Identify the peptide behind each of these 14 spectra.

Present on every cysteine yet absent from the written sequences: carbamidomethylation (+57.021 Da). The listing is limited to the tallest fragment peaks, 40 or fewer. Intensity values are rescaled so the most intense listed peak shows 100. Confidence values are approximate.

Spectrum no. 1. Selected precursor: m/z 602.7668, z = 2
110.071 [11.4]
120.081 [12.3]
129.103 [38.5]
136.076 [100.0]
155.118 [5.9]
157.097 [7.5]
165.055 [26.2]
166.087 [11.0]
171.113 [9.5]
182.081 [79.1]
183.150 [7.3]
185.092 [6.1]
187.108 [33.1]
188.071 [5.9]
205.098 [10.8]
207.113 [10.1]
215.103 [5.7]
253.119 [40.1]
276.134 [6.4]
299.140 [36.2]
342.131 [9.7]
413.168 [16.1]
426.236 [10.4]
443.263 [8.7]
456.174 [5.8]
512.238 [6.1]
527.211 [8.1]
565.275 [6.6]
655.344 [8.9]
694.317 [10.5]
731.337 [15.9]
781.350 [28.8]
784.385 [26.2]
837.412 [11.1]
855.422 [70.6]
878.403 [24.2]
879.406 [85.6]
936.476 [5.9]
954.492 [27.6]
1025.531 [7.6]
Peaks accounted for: y1 at 166.087 | y4 at 565.275 | y5 at 694.317 | y6 at 781.350 | y7 at 878.403 | a2 at 299.140 | immonium F at 120.081 | immonium Y at 136.076
Assignment: YYPSENERF
Reliability: 0.95
Calculated mass: 1203.5197 Da
Mass error: -0.5 ppm
Observed mass: 1203.519 Da
Cleavage: one end was not made by the enzyme

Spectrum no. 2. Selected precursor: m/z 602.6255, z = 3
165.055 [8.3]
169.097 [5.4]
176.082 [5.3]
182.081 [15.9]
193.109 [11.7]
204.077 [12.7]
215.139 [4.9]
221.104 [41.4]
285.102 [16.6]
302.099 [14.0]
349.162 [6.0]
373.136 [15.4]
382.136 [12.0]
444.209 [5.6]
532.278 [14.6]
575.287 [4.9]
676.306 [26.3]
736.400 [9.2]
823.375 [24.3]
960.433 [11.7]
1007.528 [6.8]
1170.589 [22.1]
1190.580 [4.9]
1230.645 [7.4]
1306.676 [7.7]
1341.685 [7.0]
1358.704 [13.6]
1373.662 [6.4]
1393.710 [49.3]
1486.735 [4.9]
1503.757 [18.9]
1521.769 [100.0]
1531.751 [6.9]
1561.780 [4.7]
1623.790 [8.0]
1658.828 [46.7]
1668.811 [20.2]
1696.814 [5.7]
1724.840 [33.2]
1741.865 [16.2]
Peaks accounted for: y1 at 182.081 | y6 at 736.400 | y8 at 1007.528 | y11 at 1306.676 | y12 at 1393.710 | y13 at 1521.769 | y14 at 1658.828 | b2 at 285.102 | y10-NH3 at 1190.580 | y13-H2O at 1503.757 | b2-CH4SO at 221.104 | b3-CH4SO at 349.162
Assignment: M(+15.99)HQSVAERDRLDGLY
Reliability: 0.99
Calculated mass: 1804.8526 Da
Mass error: +1.1 ppm
Observed mass: 1804.855 Da
Cleavage: one end was not made by the enzyme

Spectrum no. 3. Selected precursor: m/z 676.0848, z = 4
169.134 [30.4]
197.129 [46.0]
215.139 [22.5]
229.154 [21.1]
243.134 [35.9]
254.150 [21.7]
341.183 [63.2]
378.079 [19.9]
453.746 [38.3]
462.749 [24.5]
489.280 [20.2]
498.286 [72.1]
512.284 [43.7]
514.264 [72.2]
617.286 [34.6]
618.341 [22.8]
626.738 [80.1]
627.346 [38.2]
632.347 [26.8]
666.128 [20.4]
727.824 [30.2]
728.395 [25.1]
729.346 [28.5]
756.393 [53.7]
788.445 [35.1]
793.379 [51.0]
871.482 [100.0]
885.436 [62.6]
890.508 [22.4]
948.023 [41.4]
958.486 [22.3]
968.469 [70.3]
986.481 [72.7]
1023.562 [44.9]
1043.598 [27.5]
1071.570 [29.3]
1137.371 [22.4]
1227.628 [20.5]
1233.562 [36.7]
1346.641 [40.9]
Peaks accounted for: y10 at 1233.562 | y10++ at 617.286 | y11 at 1346.641 | b4 at 514.264 | b5 at 627.346 | b6 at 756.393 | b7 at 885.436 | b8 at 986.481 | b10 at 1227.628 | y2-H2O at 243.134 | y6-NH3 at 728.395 | y12-NH3++ at 729.346 | y13-NH3++ at 793.379 | b8-H2O at 968.469 | a8 at 958.486 | int TI-H2O at 197.129 | int TI at 215.139
Assignment: RIDELEETIQQIDEEDRAEKEL
Reliability: 0.90
Calculated mass: 2700.3090 Da
Mass error: +0.4 ppm
Observed mass: 2700.310 Da
Cleavage: one end was not made by the enzyme

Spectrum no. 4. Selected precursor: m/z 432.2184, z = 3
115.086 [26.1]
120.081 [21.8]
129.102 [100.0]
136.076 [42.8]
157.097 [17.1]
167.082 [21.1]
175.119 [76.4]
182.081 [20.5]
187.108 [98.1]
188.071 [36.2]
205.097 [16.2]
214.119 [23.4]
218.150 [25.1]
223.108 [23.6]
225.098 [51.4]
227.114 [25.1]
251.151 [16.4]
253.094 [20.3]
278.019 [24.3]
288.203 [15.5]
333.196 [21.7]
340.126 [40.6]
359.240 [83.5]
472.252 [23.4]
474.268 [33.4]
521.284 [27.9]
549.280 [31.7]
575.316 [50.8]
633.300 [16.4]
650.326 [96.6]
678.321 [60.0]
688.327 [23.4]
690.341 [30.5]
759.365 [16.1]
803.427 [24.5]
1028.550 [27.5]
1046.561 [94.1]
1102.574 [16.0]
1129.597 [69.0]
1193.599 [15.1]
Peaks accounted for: y1 at 175.119 | y2 at 288.203 | y3 at 359.240 | y4 at 474.268 | y5 at 575.316 | y6 at 690.341 | y7 at 803.427 | y9 at 1046.561 | y10 at 1193.599 | y9-H2O at 1028.550 | y10-CH4SO at 1129.597 | int SRID at 472.252
Assignment: TM(+15.99)SRIDTDAIR
Reliability: 0.99
Calculated mass: 1293.6347 Da
Mass error: -1.0 ppm
Observed mass: 1293.633 Da
Cleavage: one end was not made by the enzyme

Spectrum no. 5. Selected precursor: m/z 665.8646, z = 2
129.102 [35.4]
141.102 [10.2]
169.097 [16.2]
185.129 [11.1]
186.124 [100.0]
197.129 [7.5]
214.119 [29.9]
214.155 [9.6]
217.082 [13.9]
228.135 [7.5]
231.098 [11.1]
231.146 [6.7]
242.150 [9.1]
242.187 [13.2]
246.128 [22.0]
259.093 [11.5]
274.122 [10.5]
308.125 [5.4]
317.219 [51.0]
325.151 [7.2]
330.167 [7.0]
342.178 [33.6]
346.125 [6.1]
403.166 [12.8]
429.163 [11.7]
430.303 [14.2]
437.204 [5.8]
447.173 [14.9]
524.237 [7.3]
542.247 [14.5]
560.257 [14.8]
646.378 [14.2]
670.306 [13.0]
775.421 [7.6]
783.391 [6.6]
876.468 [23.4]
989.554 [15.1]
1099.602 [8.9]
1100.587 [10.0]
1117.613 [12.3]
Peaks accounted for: y3 at 317.219 | y4 at 430.303 | y6 at 646.378 | y7 at 775.421 | y8 at 876.468 | y9 at 989.554 | y10 at 1117.613 | b2 at 214.119 | b3 at 342.178 | y10-H2O at 1099.602 | y10-NH3 at 1100.587 | b3-NH3 at 325.151 | a2 at 186.124 | int QL-CO at 214.155 | int ES at 217.082 | int VQ at 228.135 | int TE at 231.098 | int QL at 242.150 | int IK at 242.187 | int SEI at 330.167 | int ESE at 346.125 | int TESE at 447.173
Assignment: NVQLTESEIKGL
Reliability: 0.99
Calculated mass: 1329.7140 Da
Mass error: +0.5 ppm
Observed mass: 1329.715 Da
Cleavage: one end was not made by the enzyme

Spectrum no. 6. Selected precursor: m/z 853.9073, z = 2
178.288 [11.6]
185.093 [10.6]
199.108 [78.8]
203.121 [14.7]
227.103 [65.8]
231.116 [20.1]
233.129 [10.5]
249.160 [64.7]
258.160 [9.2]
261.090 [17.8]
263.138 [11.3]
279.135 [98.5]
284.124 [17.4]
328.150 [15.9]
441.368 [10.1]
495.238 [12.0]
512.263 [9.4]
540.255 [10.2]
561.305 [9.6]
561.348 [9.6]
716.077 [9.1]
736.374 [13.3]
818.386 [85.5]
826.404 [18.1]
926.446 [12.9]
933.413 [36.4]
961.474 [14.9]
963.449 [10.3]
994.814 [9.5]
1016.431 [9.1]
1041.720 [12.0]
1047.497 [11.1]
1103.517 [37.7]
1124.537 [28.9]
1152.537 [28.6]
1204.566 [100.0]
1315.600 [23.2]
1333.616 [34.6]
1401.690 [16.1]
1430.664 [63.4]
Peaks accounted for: y2 at 279.135 | y6 at 818.386 | y7 at 933.413 | y9 at 1103.517 | y10 at 1204.566 | y11 at 1333.616 | y12 at 1430.664 | y11-H2O at 1315.600 | a2 at 249.160 | int PE-CO at 199.108 | int PE at 227.103 | int PET at 328.150 | int GRYY at 540.255
Assignment: YIPETGIDGRYYPY
Reliability: 0.99
Calculated mass: 1705.7988 Da
Mass error: +0.7 ppm
Observed mass: 1705.800 Da
Cleavage: one end was not made by the enzyme

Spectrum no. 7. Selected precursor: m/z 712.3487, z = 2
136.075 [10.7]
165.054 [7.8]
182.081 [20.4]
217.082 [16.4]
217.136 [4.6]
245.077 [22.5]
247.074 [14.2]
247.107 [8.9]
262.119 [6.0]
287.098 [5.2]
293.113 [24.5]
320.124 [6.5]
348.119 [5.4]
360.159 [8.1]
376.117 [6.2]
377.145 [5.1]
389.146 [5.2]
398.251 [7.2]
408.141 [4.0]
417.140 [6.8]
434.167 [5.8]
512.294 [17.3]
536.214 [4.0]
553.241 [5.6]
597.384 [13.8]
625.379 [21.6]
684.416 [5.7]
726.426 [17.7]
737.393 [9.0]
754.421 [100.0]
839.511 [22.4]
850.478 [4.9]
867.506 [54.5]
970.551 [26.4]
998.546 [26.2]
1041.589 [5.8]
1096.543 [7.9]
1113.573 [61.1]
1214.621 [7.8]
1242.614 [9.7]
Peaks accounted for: y1 at 182.081 | b3 at 398.251 | b4 at 512.294 | b5 at 625.379 | b6 at 754.421 | b7 at 867.506 | b8 at 998.546 | b9 at 1113.573 | b10 at 1242.614 | y2-H2O at 293.113 | y3-H2O at 408.141 | b6-NH3 at 737.393 | b7-NH3 at 850.478 | b9-NH3 at 1096.543 | a5 at 597.384 | a6 at 726.426 | a7 at 839.511 | a8 at 970.551 | a10 at 1214.621 | int DE-CO at 217.082 | int DE at 245.077 | int MD at 247.074 | int LMD at 360.159 | int MDE at 376.117 | immonium Y at 136.075
Assignment: RQINLELMDEY
Reliability: 0.99
Calculated mass: 1422.6813 Da
Mass error: +1.1 ppm
Observed mass: 1422.683 Da
Cleavage: one end was not made by the enzyme

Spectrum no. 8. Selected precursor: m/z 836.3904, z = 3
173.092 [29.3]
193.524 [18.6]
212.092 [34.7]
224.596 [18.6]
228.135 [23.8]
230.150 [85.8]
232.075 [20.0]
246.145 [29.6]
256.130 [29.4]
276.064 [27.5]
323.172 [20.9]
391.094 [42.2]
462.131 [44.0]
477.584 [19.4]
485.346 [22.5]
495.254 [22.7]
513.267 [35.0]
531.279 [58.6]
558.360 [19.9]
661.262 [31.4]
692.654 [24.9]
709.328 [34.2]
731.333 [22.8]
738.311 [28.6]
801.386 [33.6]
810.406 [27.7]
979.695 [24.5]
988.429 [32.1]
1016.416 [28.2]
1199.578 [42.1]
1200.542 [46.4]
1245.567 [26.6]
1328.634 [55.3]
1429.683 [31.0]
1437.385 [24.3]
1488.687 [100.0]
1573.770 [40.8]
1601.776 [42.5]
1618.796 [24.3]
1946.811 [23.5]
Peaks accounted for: y2 at 246.145 | b2 at 173.092 | b5 at 531.279 | b12++ at 709.328 | b13 at 1488.687 | b14 at 1601.776 | b14++ at 801.386 | y2-H2O at 228.135 | b3-H2O at 256.130 | b5-H2O at 513.267 | a14 at 1573.770 | int CDD at 391.094 | int ACDD at 462.131
Assignment: ATTKELEEERDDALKACDDANI
Reliability: 0.90
Calculated mass: 2506.1493 Da
Mass error: +0.0 ppm
Observed mass: 2506.149 Da
Cleavage: one end was not made by the enzyme

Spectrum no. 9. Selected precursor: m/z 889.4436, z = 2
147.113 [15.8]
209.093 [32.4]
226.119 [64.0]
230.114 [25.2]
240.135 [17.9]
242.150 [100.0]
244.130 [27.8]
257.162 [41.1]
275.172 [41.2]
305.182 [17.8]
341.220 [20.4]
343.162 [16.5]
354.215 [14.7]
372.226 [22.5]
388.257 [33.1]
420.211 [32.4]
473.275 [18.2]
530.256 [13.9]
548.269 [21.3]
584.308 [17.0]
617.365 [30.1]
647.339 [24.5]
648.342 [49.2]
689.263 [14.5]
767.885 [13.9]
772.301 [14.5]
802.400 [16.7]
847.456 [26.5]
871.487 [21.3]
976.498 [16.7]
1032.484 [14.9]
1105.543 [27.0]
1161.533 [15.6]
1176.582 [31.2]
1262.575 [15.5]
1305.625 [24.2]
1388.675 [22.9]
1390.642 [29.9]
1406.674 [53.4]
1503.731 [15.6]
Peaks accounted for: y1 at 147.113 | y2 at 275.172 | y3 at 388.257 | y5 at 617.365 | y7 at 847.456 | y8 at 976.498 | y9 at 1105.543 | y10 at 1176.582 | y11 at 1305.625 | y12 at 1406.674 | y13++ at 767.885 | b2 at 244.130 | b3 at 372.226 | b4 at 473.275 | b7 at 802.400 | b9 at 1032.484 | b10 at 1161.533 | b11 at 1262.575 | b12 at 1390.642 | b13 at 1503.731 | y2-H2O at 257.162 | b2-H2O at 226.119 | b3-H2O at 354.215 | b5-H2O at 584.308 | int TQ at 230.114 | int QI at 242.150
Assignment: DKKTEAEETETQIQK
Reliability: 0.99
Calculated mass: 1776.8741 Da
Mass error: -0.8 ppm
Observed mass: 1776.873 Da
Cleavage: one end was not made by the enzyme

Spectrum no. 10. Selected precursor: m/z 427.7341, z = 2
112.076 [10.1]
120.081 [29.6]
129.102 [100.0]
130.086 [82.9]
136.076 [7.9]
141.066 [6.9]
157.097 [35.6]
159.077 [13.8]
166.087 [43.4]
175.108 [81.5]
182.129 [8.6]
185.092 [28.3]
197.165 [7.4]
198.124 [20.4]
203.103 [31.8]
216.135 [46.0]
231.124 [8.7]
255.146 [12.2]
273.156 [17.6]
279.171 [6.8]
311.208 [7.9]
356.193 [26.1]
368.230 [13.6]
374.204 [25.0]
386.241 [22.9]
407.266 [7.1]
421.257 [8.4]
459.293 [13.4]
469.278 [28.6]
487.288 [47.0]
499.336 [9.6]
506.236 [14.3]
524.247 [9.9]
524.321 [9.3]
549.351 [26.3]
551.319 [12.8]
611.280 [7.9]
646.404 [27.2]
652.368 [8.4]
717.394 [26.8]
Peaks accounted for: y1 at 166.087 | y2 at 279.171 | y3 at 407.266 | y5 at 551.319 | y6 at 652.368 | b2 at 203.103 | b2-H2O at 185.092 | a2 at 175.108 | int GSK-H2O at 255.146 | int GSK at 273.156 | int TGSK at 374.204 | int GSKI at 386.241 | immonium F at 120.081
Assignment: TTTGSKIF
Reliability: 0.99
Calculated mass: 853.4545 Da
Mass error: -1.0 ppm
Observed mass: 853.454 Da
Cleavage: one end was not made by the enzyme

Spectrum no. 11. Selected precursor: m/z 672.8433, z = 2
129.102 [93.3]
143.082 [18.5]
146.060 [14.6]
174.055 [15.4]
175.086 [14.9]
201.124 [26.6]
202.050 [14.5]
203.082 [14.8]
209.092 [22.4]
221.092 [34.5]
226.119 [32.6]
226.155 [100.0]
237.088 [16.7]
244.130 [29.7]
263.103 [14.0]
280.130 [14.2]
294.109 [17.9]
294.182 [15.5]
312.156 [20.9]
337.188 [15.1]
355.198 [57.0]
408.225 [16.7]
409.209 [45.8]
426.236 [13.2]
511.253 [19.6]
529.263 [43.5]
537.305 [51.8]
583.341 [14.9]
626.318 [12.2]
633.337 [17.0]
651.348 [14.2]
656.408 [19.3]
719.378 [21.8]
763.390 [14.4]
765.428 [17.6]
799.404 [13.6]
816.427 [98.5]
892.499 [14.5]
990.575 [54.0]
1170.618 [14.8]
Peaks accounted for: y2 at 280.130 | y3 at 408.225 | y6 at 719.378 | y7 at 816.427 | y10 at 1170.618 | b5 at 529.263 | b6 at 626.318 | y2-NH3 at 263.103 | y7-NH3 at 799.404 | b5-H2O at 511.253 | a3 at 244.130 | int PPV at 294.182 | int PVD at 312.156 | int PKE-H2O at 337.188 | int PKE at 355.198 | int PPVD at 409.209 | int PPVDK at 537.305 | int PPVDKN at 651.348
Assignment: SSPKEPPVDKNF
Reliability: 0.90
Calculated mass: 1343.6721 Da
Mass error: -0.1 ppm
Observed mass: 1343.672 Da
Cleavage: one end was not made by the enzyme

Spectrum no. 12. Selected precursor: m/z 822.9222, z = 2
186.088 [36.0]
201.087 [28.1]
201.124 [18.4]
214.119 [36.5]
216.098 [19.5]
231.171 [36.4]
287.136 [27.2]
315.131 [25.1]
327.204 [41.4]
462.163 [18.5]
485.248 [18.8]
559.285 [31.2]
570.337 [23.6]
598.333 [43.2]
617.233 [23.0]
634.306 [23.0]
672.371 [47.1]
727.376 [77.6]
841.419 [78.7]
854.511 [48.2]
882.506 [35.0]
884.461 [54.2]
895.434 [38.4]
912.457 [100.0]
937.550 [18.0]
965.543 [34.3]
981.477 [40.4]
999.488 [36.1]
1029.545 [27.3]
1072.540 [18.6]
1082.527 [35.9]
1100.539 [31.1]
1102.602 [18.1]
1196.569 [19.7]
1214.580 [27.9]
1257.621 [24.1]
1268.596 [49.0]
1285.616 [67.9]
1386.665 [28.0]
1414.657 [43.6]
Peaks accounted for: y2 at 231.171 | b4 at 485.248 | b5 at 598.333 | b6 at 727.376 | b7 at 841.419 | b8 at 912.457 | b9 at 999.488 | b10 at 1100.539 | b11 at 1214.580 | b12 at 1285.616 | b13 at 1414.657 | b8-NH3 at 895.434 | b9-H2O at 981.477 | b10-H2O at 1082.527 | b11-H2O at 1196.569 | b12-NH3 at 1268.596 | b12-H2O++ at 634.306 | a5 at 570.337 | a8 at 884.461 | a10 at 1072.540 | a12 at 1257.621 | a13 at 1386.665 | int NA at 186.088 | int EA at 201.087 | int TN at 216.098 | int TNA at 287.136 | int ENA at 315.131
Assignment: QREALENASTNAEVL
Reliability: 0.90
Calculated mass: 1643.8115 Da
Mass error: +11.2 ppm
Observed mass: 1643.830 Da

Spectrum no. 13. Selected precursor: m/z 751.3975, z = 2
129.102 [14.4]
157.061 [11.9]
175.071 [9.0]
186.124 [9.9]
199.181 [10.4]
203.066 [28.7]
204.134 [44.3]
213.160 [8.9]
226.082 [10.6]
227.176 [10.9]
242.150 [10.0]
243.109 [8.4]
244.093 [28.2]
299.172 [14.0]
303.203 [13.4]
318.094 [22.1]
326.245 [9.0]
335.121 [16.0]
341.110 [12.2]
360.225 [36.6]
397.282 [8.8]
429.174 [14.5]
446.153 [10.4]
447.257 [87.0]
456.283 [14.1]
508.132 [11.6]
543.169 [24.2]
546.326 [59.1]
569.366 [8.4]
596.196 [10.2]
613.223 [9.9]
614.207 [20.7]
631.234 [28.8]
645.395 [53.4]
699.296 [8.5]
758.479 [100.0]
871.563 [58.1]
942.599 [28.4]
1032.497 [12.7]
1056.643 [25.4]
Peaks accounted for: y2 at 204.134 | y3 at 303.203 | y4 at 360.225 | y5 at 447.257 | y6 at 546.326 | y7 at 645.395 | y8 at 758.479 | y9 at 871.563 | y10 at 942.599 | y11 at 1056.643 | b2 at 203.066 | b3 at 318.094 | b4 at 446.153 | b6 at 631.234 | y1-H2O at 129.102 | y2-H2O at 186.124 | b5-NH3 at 543.169 | b6-H2O at 613.223 | b6-NH3 at 614.207 | a2 at 175.071 | int II-CO at 199.181 | int IV at 213.160 | int II at 227.176 | int QN at 243.109 | int DQ at 244.093 | int NAI at 299.172 | int IIV at 326.245 | int AIIV at 397.282 | int DQNA at 429.174
Assignment: SDDQNAIIVVSGVGK
Reliability: 0.99
Calculated mass: 1500.7784 Da
Mass error: +1.4 ppm
Observed mass: 1500.780 Da
Cleavage: one end was not made by the enzyme

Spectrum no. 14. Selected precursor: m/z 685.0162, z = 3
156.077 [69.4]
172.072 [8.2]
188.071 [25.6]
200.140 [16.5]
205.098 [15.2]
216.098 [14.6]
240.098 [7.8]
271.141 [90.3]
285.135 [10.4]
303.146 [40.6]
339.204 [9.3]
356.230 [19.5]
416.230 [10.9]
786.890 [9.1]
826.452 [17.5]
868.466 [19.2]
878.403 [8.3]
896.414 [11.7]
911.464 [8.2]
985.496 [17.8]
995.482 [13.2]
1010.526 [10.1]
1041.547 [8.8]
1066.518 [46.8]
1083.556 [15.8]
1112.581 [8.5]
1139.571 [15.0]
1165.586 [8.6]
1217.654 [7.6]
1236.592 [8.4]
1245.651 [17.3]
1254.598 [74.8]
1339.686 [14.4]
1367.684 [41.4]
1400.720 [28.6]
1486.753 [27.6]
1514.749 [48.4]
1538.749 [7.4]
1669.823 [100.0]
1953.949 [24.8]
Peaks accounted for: y1 at 156.077 | y2 at 303.146 | y3 at 416.230 | y11 at 1400.720 | y13++ at 786.890 | y14 at 1669.823 | b3 at 271.141 | y2-H2O at 285.135
Assignment: VGNLPGDVREKEVEDIFH
Reliability: 0.90
Calculated mass: 2052.0276 Da
Mass error: -0.4 ppm
Observed mass: 2052.027 Da
Cleavage: one end was not made by the enzyme

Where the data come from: Derived from Caenorhabditis elegans. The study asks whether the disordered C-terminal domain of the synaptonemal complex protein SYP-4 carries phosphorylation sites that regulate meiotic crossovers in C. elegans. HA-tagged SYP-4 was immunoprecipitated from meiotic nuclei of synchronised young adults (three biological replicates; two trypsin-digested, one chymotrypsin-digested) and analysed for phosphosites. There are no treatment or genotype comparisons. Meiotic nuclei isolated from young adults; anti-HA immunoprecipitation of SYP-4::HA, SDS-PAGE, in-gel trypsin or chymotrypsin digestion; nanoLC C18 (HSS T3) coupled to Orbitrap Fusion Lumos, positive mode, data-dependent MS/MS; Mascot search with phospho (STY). The peptides result from digestion with chymotrypsin.